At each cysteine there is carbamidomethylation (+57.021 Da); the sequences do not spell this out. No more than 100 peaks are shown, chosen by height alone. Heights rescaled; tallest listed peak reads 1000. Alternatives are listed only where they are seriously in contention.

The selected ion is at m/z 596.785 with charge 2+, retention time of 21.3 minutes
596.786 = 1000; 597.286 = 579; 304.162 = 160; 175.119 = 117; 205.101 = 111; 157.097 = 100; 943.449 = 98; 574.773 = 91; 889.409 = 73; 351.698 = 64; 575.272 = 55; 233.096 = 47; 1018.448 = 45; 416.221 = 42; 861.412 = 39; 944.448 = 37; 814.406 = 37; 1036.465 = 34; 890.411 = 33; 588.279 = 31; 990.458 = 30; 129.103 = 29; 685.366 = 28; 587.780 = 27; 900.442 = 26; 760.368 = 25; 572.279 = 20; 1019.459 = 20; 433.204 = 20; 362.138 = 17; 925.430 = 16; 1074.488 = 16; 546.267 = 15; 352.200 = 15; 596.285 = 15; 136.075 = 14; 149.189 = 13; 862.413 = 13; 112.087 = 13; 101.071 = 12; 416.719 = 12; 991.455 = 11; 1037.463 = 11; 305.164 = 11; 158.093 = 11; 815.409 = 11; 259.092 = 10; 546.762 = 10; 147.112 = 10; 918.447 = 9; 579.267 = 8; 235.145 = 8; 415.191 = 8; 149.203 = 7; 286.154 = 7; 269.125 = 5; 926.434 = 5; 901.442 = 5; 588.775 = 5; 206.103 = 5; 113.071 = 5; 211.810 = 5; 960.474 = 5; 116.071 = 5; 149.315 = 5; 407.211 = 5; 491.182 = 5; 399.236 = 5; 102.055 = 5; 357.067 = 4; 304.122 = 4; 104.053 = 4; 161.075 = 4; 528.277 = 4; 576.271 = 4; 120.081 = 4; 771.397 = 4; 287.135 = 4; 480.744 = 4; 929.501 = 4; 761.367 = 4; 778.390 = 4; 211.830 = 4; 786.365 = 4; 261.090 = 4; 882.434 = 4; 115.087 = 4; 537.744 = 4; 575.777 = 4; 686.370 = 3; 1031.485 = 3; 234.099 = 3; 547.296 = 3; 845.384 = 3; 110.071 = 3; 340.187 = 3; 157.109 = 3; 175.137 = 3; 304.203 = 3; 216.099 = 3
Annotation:
ion	m/z
y1+ +R	175.119
y2+ +E	304.162
y3+ +E	433.204
y5++ +LR	351.698
y6++ +E	416.221
y7+ +E	960.474
y7++	480.744
y8++ +M	546.267
b2+ +TM	233.096
b3+ +E	362.138
b4+ +E	491.182
b6+ +LR	760.368
b7+ +E	889.409
b8+ +E	1018.448
y1-H2O+	157.109
y1-NH3+	158.093
y2-H2O+	286.154
y2-NH3+	287.135
y3-H2O+	415.191
y4-NH3+	572.279
y5-NH3+	685.366
y6-NH3+	814.406
y6-H2O++	407.211
y7-NH3+	943.449
y8-NH3+	1074.488
y8-NH3++	537.744
a2+	205.101
a7+	861.412
a8+	990.458
p-H2O++	587.780
p-NH3++	588.279
p++	596.786
int(EE)	259.092
int(ME)	261.090
int(ELR)	399.236
int(EELR)	528.277
imm(E)	102.055
imm(M)	104.053
imm(R-NH3)	112.087
a2+ isotope	206.103
b2+ isotope	234.099
y2+ isotope	305.164
y5++ isotope	352.200
y6++ isotope	416.719
p-NH3++ isotope	588.775
p++ isotope	597.286
y5-NH3+ isotope	686.370
b6+ isotope	761.367
y6-NH3+ isotope	815.409
a7+ isotope	862.413
b7+ isotope	890.411
y7-NH3+ isotope	944.448
a8+ isotope	991.455
b8+ isotope	1019.459
Peptide: TMEELREER (very strong)
Mods: none
Backbone bonds with an ion: 7 of 8
From protein: Trigger factor (tig, Q180E9)
Observed mass: 1191.555 Da
Order not shown by the fragments: L5-R6

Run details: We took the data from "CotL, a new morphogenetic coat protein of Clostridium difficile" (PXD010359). The sample originates from Clostridioides difficile 630. The study characterises CotL, a spore coat protein of Clostridioides difficile needed for assembly of the spore coat and exosporium. Shotgun proteomics of purified spores was used to identify spore proteins. Only one run, from strain 630 spores, is deposited here. Recorded for this sample: strain: 630; material: spores; extract: total spore proteins, urea 8 M. Protease: trypsin. Recorded with HCD fragmentation (instrument: Q Exactive HF).